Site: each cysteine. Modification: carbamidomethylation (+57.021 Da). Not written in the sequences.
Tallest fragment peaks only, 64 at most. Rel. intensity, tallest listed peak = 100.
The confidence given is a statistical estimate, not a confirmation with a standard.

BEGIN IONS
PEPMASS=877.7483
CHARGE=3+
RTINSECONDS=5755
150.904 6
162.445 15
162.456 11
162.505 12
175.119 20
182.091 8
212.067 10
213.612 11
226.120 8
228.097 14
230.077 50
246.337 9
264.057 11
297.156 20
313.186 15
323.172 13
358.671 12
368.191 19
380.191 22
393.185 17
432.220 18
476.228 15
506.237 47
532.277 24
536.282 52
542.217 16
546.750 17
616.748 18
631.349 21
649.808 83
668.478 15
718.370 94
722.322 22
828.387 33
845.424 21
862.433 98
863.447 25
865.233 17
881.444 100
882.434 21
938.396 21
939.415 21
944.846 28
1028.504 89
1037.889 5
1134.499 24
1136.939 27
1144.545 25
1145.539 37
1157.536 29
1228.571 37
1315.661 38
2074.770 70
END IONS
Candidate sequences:
1) APQAPAPTQPSNQDAEFYSVDLER (confident, 99%)
Modifications: none
Formula: C114H171N31O41
Theoretical neutral mass: 2630.2249 Da
Precursor error: -0.7 ppm
Cleavages seen: 12 of 23
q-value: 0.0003
Source protein: Membrane-associated guanylate kinase, WW and PDZ domain-containing protein 1 (LOC113110990, A0A6P6QCZ2)
Position in protein: 1128-1151
Identified fragments: {"175.119": "y1", "226.120": "int. PQ", "297.156": "b3", "368.191": "b4", "432.220": "y7-H2O^2", "506.237": "y8-NH3^2", "532.277": "y4", "536.282": "b6", "542.217": "int. PSNQD", "631.349": "y5", "718.370": "y6", "845.424": "b9-NH3", "862.433": "b9", "881.444": "y7", "1028.504": "y8", "1157.536": "y9", "1228.571": "y10"}

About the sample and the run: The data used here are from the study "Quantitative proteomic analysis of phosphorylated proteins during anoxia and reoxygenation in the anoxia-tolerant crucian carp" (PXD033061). This sample is of Carassius carassius origin. Sample details: material: brain; extract: phosphopeptides (TiO2 enrichment). The digesting enzyme was trypsin. Instrument used: Q Exactive.